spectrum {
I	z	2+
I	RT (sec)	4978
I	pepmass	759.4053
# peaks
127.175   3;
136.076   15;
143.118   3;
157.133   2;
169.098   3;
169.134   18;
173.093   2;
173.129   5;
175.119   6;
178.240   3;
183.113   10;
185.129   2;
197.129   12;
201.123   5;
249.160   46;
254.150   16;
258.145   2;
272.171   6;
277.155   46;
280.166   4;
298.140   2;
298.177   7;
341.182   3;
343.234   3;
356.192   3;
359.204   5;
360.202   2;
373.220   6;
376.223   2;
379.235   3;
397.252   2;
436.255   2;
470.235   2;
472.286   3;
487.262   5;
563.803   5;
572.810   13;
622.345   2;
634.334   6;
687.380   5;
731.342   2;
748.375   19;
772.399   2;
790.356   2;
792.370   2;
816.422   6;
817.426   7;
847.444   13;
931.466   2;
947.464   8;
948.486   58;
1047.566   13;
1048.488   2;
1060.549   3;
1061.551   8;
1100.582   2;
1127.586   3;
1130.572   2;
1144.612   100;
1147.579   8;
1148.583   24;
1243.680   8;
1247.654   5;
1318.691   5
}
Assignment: VTAVSLMESQLSPR (highly likely)
Monoisotopic mass: 1516.7919 Da; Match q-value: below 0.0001; Observed mass: 1516.796 Da; Residues the ladder does not order: V1-T2, A3-V4, S9-Q10
Fragment matches: 173.13 a2; 175.12 y1; 183.11 b2-H2O; 201.12 b2; 254.15 b3-H2O; 272.17 y2; 359.20 y3; 472.29 y4; 687.38 y6; 816.42 y7; 947.46 y8; 1060.55 y9; 1147.58 y10

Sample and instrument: Sample from Moorella thermoacetica ATCC 39073. Recorded for this sample: strain: ATCC 39073. Digested with trypsin. Spectra from Orbitrap Fusion Lumos, fragmentation method HCD.